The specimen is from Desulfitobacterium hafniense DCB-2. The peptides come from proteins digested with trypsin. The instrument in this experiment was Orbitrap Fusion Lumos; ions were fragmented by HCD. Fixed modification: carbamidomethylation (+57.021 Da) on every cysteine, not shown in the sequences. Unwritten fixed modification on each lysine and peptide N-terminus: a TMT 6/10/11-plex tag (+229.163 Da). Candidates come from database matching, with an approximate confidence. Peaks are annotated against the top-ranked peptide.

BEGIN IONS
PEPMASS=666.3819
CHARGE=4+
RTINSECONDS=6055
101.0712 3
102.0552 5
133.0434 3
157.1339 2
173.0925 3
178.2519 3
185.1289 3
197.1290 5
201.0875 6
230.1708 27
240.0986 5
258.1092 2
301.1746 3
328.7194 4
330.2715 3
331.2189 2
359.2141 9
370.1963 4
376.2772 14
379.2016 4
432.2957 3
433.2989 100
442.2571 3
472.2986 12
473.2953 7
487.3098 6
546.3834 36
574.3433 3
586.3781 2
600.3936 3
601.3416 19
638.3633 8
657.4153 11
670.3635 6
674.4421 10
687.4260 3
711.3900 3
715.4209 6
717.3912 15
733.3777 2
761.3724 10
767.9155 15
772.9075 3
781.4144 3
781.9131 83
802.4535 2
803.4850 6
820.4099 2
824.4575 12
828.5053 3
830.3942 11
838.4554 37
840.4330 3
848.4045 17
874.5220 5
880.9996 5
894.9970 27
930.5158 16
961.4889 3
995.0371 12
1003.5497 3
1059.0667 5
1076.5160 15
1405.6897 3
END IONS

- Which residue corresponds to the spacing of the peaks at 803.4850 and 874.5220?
  The step is 71.0370; alanine (A) has residue mass 71.0371 and matches it.

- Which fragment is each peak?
  433.2989 is y2, 781.9131 is b9^2+, 838.4554 is b10^2+, 546.3834 is y3, 230.1708 is cleaved tag, 894.9970 is b11^2+, 601.3416 is b3, 848.4045 is b5, 930.5158 is b12^2+, 717.3912 is b8^2+, 1076.5160 is b7, 376.2772 is y1, 472.2986 is b2, 995.0371 is b13^2+, 830.3942 is b5-H2O, 657.4153 is y4-NH3, 674.4421 is y4, 761.3724 is b4, 359.2141 is b1, 473.2953 is internal DK, 487.3098 is internal KE, 715.4209 is internal LDKE, 201.0875 is internal AE, 803.4850 is y5, 1059.0667 is b14^2+, 240.0986 is internal EQ-H2O, 102.0552 is imm. E, 874.5220 is y6, 173.0925 is internal AE-CO, 133.0434 is imm. C(cam), 185.1289 is internal LA, 772.9075 is b9-H2O^2+, 101.0712 is imm. Q, 961.4889 is b6, 600.3936 is internal KEI, 331.2189 is a1, 157.1339 is internal LA-CO, 258.1092 is internal EQ, 820.4099 is a5, 733.3777 is a4, 586.3781 is internal LDK

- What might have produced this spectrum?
  ELECSLDKEILAEQLGK, probability 0.99

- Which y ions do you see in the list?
  y1, y2, y3, y4, y5 and y6.